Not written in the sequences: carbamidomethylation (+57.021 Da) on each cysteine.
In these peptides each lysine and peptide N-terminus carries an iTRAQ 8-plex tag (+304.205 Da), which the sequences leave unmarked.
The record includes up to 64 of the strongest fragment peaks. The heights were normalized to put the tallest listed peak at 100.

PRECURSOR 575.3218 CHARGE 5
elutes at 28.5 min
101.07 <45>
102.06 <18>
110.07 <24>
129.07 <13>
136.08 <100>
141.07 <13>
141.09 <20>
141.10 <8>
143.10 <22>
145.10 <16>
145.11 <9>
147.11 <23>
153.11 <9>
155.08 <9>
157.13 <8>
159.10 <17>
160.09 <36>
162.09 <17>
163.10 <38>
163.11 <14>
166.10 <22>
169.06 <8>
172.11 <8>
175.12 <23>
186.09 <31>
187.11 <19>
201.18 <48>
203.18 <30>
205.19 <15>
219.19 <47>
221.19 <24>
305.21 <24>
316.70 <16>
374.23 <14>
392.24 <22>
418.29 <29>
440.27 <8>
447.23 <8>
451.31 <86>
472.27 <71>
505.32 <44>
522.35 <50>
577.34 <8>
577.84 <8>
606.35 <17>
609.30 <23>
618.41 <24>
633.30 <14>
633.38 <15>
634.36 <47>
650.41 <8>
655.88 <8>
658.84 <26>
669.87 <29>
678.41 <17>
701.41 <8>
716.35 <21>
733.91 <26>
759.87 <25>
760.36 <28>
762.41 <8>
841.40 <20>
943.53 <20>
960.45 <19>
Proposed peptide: IM(ox)IHQPLGGAQGQASDIAIQAK isolated at M+1
ID confidence: 70%
Competing matches: IM(ox)IHQPLGGAQGQ(deam)ASDIAIQAK (prob. 25%)
A deamidated peptide is hard to tell from a heavier isotope of the unmodified one.
Taxon: Microcystis aeruginosa
Precursor neutral mass: 2871.573 Da (M+1 peak)
Fragment matches for the first candidate:
101.07 <45> "Q immonium"
102.06 <18> "n/a"
110.07 <24> "H immonium"
129.07 <13> "n/a"
136.08 <100> "n/a"
141.07 <13> "n/a"
141.09 <20> "n/a"
141.10 <8> "n/a"
143.10 <22> "n/a"
145.10 <16> "n/a"
145.11 <9> "n/a"
147.11 <23> "n/a"
153.11 <9> "n/a"
155.08 <9> "n/a"
157.13 <8> "n/a"
159.10 <17> "n/a"
160.09 <36> "n/a"
162.09 <17> "n/a"
163.10 <38> "n/a"
163.11 <14> "n/a"
166.10 <22> "n/a"
169.06 <8> "n/a"
172.11 <8> "n/a"
175.12 <23> "n/a"
186.09 <31> "internal GGA"
187.11 <19> "n/a"
201.18 <48> "n/a"
203.18 <30> "n/a"
205.19 <15> "n/a"
219.19 <47> "n/a"
221.19 <24> "n/a"
305.21 <24> "intact tag"
316.70 <16> "n/a"
374.23 <14> "n/a"
392.24 <22> "n/a"
418.29 <29> "b1"
440.27 <8> "n/a"
447.23 <8> "n/a"
451.31 <86> "y1"
472.27 <71> "b5 2+"
505.32 <44> "y2-NH3"
522.35 <50> "y2"
577.34 <8> "b7 2+"
577.84 <8> "b7 2+ M+1"
606.35 <17> "n/a"
609.30 <23> "n/a"
618.41 <24> "n/a"
633.30 <14> "n/a"
633.38 <15> "y3-NH3"
634.36 <47> "b9 2+"
650.41 <8> "y3"
655.88 <8> "n/a"
658.84 <26> "n/a"
669.87 <29> "b10 2+"
678.41 <17> "b3"
701.41 <8> "n/a"
716.35 <21> "n/a"
733.91 <26> "b11 2+"
759.87 <25> "n/a"
760.36 <28> "n/a"
762.41 <8> "b12 2+"
841.40 <20> "n/a"
943.53 <20> "b5"
960.45 <19> "n/a"

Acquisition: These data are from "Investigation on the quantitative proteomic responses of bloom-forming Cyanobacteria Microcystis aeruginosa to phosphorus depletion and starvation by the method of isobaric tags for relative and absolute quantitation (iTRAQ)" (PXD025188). In terms of species, the sample is from Microcystis aeruginosa. Conditions of this sample: strain: FACHB-905; material: cells; medium: BG-11 with varied phosphorus; time: 7 days; mixed conditions: phosphorus 5.4 mg/L (2 replicates), 0.054 mg/L (3 replicates), 0 mg/L (3 replicates); fraction: SCX fraction 10. Digestion protease: trypsin. Fragment spectra were generated by HCD and measured on Q Exactive HF.